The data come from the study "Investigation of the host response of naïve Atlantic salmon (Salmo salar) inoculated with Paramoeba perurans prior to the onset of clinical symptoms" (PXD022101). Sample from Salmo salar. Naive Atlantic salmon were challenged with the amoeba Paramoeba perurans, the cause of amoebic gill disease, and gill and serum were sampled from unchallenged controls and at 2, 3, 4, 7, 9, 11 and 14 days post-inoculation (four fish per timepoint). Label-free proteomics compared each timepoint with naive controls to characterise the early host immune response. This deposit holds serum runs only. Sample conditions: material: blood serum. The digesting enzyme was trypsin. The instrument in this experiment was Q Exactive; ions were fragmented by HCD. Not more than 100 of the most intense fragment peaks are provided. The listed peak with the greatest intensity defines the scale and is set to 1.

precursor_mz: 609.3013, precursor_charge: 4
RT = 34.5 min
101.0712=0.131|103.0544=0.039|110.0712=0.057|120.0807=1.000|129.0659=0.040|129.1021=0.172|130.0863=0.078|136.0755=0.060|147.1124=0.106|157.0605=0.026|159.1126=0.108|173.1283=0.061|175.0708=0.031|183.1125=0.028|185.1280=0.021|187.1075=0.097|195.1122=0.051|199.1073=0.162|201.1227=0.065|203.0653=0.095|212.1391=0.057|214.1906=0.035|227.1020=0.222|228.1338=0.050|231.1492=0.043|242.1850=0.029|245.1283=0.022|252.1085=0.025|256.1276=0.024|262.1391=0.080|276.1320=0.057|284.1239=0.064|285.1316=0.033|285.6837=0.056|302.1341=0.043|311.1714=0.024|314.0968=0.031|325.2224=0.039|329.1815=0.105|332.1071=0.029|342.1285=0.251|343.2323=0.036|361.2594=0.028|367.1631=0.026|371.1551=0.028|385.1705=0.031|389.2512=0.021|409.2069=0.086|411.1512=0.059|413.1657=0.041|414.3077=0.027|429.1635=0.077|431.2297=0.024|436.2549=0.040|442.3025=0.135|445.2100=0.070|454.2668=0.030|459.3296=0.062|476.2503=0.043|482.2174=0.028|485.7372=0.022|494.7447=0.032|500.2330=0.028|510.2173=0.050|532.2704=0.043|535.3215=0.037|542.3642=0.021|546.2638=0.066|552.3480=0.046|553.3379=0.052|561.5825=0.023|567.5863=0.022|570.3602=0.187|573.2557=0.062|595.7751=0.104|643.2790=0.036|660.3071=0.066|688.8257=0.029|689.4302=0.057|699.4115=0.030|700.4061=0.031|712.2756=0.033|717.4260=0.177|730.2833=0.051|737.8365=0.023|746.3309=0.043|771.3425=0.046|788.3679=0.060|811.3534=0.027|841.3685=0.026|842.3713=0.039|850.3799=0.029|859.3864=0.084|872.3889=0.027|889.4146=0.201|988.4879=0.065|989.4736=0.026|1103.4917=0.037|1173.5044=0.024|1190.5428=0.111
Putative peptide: KITVQFPEDSVSDVTQNHFDK (prob. 99%)
PTMs: none
Elemental formula: C107H164N28O37
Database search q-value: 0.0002
Order taken from the database: K1-I2, P7-E8, S10-V11, S12-D13
Assigned peaks: 120.0807 imm. F | 342.1285 int. PED | 227.1020 int. PE | 889.4146 y7 | 570.3602 b5 | 717.4260 b6 | 129.1021 y1-H2O | 199.1073 int. PE-CO | 442.3025 b4 | 101.0712 imm. Q | 1190.5428 y10 | 159.1126 int. SV-CO | 147.1124 y1 | 329.1815 int. TVQ | 595.7751 y10^2+ | 187.1075 int. SV | 203.0653 int. DS | 409.2069 y3 | 859.3864 y15^2+ | 262.1391 y2 | 130.0863 y1-NH3 | 429.1635 int. PEDS | 445.2100 y7^2+ | 546.2638 y4 | 660.3071 y5 | 988.4879 y8 | 201.1227 int. TV | 284.1239 int. DSV-H2O | 573.2557 y15^3+ | 173.1283 int. TV-CO | 788.3679 y6 | 276.1320 int. QF | 689.4302 a6 | 110.0712 imm. H | 285.6837 b5^2+ | 553.3379 b5-NH3 | 228.1338 int. VQ | 771.3425 y6-NH3 | 552.3480 b5-H2O | 746.3309 y13^2+ | 302.1341 int. DSV | 476.2503 int. TVQF | 325.2224 b3-H2O | 643.2790 y5-NH3 | 343.2323 b3 | 214.1906 a2 | 285.1316 int. HF | 494.7447 y8^2+ | 314.0968 int. EDS-H2O | 700.4061 b6-NH3 | 175.0708 int. DS-CO | 699.4115 b6-H2O | 688.8257 y12^2+ | 332.1071 int. EDS | 242.1850 b2 | 850.3799 y15-H2O^2+ | 183.1125 int. TV-H2O | 872.3889 y7-NH3 | 414.3077 a4 | 252.1085 int. NH | 1173.5044 y10-NH3 | 311.1714 int. TVQ-H2O | 245.1283 int. FP | 485.7372 y8-H2O^2+ | 542.3642 a5